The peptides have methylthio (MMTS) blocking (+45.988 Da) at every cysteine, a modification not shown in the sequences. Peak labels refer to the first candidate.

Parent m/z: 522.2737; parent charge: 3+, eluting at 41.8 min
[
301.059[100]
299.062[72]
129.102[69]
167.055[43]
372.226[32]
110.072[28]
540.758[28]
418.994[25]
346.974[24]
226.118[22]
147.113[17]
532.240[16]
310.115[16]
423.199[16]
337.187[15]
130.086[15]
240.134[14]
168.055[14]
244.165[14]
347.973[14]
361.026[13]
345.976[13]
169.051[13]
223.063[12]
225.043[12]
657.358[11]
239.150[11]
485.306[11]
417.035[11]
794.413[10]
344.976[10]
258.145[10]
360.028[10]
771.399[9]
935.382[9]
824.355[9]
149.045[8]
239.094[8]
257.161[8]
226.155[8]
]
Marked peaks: 147.113 is y1 +K, 372.226 is y3 +PQ, 485.306 is y4 +I, 657.358 is y6 +GD, 794.413 is y7 +H, 257.161 is b2 +KQ, 771.399 is b7, 540.758 is b10^2 +HGD, 129.102 is y1-H2O, 130.086 is y1-NH3, 258.145 is y2-NH3, 239.150 is b2-H2O, 240.134 is b2-NH3, 532.240 is b10-NH3^2, 310.115 is int. HGD, 423.199 is int. LHGD, 110.072 is Imm-H
Proposed sequence: KQDAQSLHGDIPQK
Est. probability: 90%
PTMs: none
Theoretical neutral mass: 1563.8005 Da
Bonds covered: 6 of 13
Source protein: Nucleolar RNA helicase 2 (DDX21, Q9NR30)
Position in protein: 461-474
Residues whose order the peaks leave open: K1-Q2, D3-L7, G9-D10, P12-Q13

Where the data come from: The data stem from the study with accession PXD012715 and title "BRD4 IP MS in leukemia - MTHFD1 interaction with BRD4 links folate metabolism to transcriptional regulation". The origin of the sample is Homo sapiens. Sample details: material: nuclear extract of leukemia cells; treatment: anti-BRD4 pull-down; extract: BRD4 immunopurification, on-bead digest. Proteolysis was carried out with trypsin. Instrument: Q Exactive, HCD.